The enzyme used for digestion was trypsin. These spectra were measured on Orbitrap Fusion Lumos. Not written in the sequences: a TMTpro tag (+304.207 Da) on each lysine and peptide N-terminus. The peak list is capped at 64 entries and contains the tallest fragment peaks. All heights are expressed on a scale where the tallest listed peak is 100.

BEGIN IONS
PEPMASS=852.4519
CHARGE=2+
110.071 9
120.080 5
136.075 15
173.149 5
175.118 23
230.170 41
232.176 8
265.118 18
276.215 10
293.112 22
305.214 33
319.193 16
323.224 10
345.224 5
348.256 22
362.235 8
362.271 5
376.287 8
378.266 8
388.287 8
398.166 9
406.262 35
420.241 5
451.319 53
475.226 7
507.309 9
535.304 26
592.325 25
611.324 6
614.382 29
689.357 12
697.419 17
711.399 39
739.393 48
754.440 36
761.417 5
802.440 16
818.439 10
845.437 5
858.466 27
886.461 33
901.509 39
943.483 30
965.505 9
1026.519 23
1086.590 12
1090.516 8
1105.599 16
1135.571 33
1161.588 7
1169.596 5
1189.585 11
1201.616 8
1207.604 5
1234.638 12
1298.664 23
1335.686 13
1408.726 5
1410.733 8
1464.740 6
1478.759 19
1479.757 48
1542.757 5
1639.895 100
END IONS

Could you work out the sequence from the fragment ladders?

Taking the precursor at m/z 852.4519 with its charge of 2+, we get a neutral mass of 1702.889 Da.

y series, C-terminal end first, starting from the mass of water plus a proton (19.018):
y1 451.319: +432.301 = K(+304.21)
y2 614.382: +163.063 = Y
y3 761.417: +147.035 = M(+15.99)
y4 818.439: +57.022 = G
y5 965.505: +147.066 = F
y7 1169.596: +204.091 = a gap that may be F + G (this step gives no order)
From the last y ion to the intact peptide (MH+): 534.30 = a gap that may be E + T, or M + V, after taking off the terminal +304.21 (this step gives no order)

b series | from N-terminus | start H+ (1.007):
b1 406.262: +405.255 = T with the terminal +304.21
b2 535.304: +129.042 = E
b3 592.325: +57.021 = G
b4 739.393: +147.068 = F
b5 886.461: +147.068 = F
b6 943.483: +57.022 = G
b7 1090.516: +147.033 = M(+15.99)
Beyond the last b ion, up to the whole peptide (MH+, less water): 595.37 = a gap that may be K(+304.21) + Y (this step gives no order)

So the match is TEGFFGM[+15.9949]YK, and its mass works out to 1702.889 Da.

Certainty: very high, 99%
Fragment matches: {"y1": 451.319, "b4": 739.393, "a4": 711.399, "y5-CH4SO": 901.509, "y4-CH4SO": 754.440, "b1": 406.262, "b5": 886.461, "intact tag": 305.214, "b6": 943.483, "y2": 614.382, "a5": 858.466, "b2": 535.304, "b3": 592.325, "b7-CH4SO": 1026.519, "y3-CH4SO": 697.419, "y7-CH4SO": 1105.599, "imm Y": 136.075, "y8-CH4SO": 1234.638, "b8-CH4SO": 1189.585, "y4": 818.439, "y5": 965.505, "a2": 507.309, "b7": 1090.516, "a1": 378.266, "imm F": 120.080, "y3": 761.417, "y7": 1169.596}